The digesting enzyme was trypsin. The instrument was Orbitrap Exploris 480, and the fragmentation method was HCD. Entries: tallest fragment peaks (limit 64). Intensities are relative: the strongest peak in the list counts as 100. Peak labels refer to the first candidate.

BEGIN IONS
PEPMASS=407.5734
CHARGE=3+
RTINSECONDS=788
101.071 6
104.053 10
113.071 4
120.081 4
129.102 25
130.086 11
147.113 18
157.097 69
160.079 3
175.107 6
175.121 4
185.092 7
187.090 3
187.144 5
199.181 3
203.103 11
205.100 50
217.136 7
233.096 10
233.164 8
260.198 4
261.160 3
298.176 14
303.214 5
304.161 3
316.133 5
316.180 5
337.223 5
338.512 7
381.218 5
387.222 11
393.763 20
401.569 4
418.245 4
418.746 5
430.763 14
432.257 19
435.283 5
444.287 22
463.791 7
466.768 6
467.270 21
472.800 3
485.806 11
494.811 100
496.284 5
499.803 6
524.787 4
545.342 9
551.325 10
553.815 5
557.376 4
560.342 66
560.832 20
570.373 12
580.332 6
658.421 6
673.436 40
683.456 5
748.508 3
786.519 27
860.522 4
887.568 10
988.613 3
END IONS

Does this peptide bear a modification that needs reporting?
No.

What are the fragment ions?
{"y1": 147.113, "y2": 303.214, "y3": 432.257, "y5": 673.436, "y5^2": 337.223, "y6": 786.519, "y6^2": 393.763, "y7": 887.568, "y7^2": 444.287, "y8": 988.613, "y8^2": 494.811, "b2": 233.096, "y1-18": 129.102, "y1-17": 130.086, "y7-18^2": 435.283, "y8-18^2": 485.806, "y9-18^2": 551.325, "b3-18": 316.133, "a2": 205.100, "precursor-18^3": 401.569, "int TT-28": 175.107, "int TT-18": 185.092, "int TT": 203.103, "immonium M": 104.053}

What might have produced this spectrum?
TMTTLLKERK
Match probability: 99%

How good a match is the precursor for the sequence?
Compared with the calculated m/z (407.5726), the error amounts to +2.1 ppm.